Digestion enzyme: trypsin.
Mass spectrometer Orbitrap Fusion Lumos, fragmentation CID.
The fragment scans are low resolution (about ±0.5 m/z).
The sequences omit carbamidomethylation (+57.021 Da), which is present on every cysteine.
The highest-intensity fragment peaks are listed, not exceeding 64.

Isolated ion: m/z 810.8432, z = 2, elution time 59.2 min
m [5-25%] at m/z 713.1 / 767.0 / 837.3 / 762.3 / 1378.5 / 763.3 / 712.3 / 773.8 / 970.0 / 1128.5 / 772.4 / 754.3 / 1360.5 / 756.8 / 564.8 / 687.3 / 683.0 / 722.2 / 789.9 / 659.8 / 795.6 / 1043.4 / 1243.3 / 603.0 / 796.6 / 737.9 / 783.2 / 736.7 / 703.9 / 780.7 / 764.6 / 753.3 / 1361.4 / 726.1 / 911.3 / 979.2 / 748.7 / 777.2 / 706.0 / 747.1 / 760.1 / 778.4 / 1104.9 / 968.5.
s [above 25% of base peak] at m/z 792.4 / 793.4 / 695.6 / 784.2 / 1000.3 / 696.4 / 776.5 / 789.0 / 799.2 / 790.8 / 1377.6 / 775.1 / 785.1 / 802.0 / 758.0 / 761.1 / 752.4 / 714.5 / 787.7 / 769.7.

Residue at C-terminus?
K, lysine.

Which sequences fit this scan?
TEFDQYDNSNYPK [near certain]

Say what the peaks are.
* 564.8 = y_9++
* 603.0 = b_5-H2O
* 695.6 = y_11++
* 722.2 = y_6
* 784.2 = b_6
* 785.1 = b_6 iso1
* 802.0 = prec-H2O++
* 837.3 = y_7
* 1000.3 = y_8
* 1128.5 = y_9
* 1243.3 = y_10
* 1360.5 = b_11-NH3
* 1361.4 = b_11-NH3 iso1
* 1377.6 = b_11
* 1378.5 = b_11 iso1

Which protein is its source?
Uncharacterized protein (PMACD_LOCUS12394, A0A821VWA8, Pieris macdunnoughi), residues 180 to 192.

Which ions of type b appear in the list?
b6 and b11.